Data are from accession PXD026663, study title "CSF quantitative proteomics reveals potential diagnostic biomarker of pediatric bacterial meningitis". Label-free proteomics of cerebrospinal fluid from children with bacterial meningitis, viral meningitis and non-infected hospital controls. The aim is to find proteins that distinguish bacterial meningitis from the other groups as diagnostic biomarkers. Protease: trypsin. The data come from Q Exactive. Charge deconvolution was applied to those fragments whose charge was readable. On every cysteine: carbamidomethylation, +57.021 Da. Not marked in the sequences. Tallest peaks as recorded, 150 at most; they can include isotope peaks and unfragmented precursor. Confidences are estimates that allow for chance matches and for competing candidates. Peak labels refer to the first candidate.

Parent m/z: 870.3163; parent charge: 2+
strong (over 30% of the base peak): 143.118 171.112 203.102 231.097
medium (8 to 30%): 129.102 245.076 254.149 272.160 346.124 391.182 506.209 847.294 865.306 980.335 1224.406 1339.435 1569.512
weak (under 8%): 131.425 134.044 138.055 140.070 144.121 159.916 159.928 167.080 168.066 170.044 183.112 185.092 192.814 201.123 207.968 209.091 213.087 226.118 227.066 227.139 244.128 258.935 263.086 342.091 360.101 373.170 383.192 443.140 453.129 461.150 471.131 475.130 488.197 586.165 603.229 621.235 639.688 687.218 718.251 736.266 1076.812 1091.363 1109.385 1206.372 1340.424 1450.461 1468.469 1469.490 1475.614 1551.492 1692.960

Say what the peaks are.
134.044 [y1+], 263.086 [y2+], 391.182 [y3+], 506.209 [y4+], 621.235 [y5+], 736.266 [y6+], 865.306 [y7+], 980.335 [y8+], 1109.385 [y9+], 1224.406 [y10+], 1339.435 [y11+], 1468.469 [y12+], 1569.512 [y13+], 171.112 [b2+], 272.160 [b3+], 245.076 [y2-H2O+], 373.170 [y3-H2O+], 488.197 [y4-H2O+], 603.229 [y5-H2O+], 718.251 [y6-H2O+], 847.294 [y7-H2O+], 1091.363 [y9-H2O+], 1450.461 [y12-H2O+], 1551.492 [y13-H2O+], 254.149 [b3-H2O+], 383.192 [b4-H2O+], 143.118 [a2+], 183.112 [internal VT-H2O], 201.123 [internal VT], 203.102 [internal TE-CO], 213.087 [internal TE-H2O], 231.097 [internal TE], 244.128 [internal DK], 342.091 [internal EDD-H2O], 346.124 [internal TED], 360.101 [internal EDD], 461.150 [internal TEDD], 475.130 [internal DDED], 144.121 [a2+ M+1]

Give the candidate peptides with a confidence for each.
AVTEDDEDEDDDKED
Posterior probability: 99%
Other candidates: none

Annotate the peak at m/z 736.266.
m/z: 736.266 | Ion: y6+ | Description: the last 6 residues (DDDKED), charge 1+

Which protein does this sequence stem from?
Testican-1 (SPOCK1, Q08629), residues 419 to 433.

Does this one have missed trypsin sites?
Yes: after K13 (1 in all).

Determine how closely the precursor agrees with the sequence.
The m/z should be 870.3161 in theory, so the error is +0.2 ppm.